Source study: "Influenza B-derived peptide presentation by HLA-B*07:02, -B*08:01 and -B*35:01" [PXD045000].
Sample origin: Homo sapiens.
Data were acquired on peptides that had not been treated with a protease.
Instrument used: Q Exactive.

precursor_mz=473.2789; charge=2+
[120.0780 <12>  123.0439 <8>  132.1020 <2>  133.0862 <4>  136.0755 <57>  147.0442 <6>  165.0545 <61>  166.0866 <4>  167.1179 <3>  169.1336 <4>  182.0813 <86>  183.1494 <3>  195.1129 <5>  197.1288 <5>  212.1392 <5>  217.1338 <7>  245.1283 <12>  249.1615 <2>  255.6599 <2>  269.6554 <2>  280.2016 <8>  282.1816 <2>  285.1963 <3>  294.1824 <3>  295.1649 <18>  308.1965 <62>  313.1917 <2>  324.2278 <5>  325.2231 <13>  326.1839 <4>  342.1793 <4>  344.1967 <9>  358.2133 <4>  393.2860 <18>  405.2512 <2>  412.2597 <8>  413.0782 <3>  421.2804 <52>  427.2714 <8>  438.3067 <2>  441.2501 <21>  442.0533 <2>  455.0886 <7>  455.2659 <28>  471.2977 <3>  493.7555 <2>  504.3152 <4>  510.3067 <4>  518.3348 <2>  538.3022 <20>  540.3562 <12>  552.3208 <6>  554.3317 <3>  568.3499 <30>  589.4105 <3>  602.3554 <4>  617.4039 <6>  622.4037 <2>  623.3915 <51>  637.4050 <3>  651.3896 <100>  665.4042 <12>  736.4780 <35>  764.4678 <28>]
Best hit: FPVPPLLY
How sure: 99%
PTMs: none; Theoretical neutral mass: 944.5371 Da; Precursor mass error: +6.5 ppm; Bonds covered: 6 of 7; Protein: Double-stranded RNA-binding protein Staufen homolog 1 (STAU1, O95793); Position in protein: 120-127; Organism: Homo sapiens; Order not fixed by the main ion series: F1-P2
Fragment annotation:
651.3896: b6
182.0813: y1
308.1965: int PPL
136.0755: imm Y
421.2804: int PPLL
623.3915: a6
736.4780: a7
764.4678: b7
441.2501: b4
538.3022: b5
295.1649: y2
245.1283: b2
344.1967: b3
217.1338: a2
617.4039: int PVPPLL
197.1288: int PV
195.1129: int PP
324.2278: int PLL
602.3554: y5
326.1839: b3-H2O
169.1336: int PV-CO
504.3152: int PVPPL
510.3067: a5
294.1824: int PVP
167.1179: int PP-CO